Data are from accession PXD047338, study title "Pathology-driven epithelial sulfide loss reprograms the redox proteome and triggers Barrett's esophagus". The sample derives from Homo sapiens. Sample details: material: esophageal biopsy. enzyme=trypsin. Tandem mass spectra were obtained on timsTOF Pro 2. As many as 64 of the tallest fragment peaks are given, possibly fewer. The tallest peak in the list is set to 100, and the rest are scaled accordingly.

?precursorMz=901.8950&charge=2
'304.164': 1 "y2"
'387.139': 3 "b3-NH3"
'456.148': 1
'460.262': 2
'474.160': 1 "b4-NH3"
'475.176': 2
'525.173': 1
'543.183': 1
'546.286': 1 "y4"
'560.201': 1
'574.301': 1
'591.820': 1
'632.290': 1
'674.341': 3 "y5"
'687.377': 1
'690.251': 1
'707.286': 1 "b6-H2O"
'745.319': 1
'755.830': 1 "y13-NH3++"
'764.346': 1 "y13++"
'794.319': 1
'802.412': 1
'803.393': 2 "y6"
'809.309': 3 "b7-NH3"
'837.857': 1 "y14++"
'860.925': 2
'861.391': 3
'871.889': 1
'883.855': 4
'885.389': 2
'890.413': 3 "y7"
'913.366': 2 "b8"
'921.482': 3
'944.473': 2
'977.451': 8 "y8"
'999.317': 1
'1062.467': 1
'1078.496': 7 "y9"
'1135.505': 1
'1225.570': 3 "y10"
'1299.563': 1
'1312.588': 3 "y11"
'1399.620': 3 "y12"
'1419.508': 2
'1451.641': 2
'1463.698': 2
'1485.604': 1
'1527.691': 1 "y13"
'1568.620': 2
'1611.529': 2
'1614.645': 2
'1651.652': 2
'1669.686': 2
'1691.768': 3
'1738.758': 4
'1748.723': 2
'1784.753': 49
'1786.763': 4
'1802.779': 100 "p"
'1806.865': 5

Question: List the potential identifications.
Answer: QM[Oxidation]QSSFTSSEQELER
Conf.: very high, 99%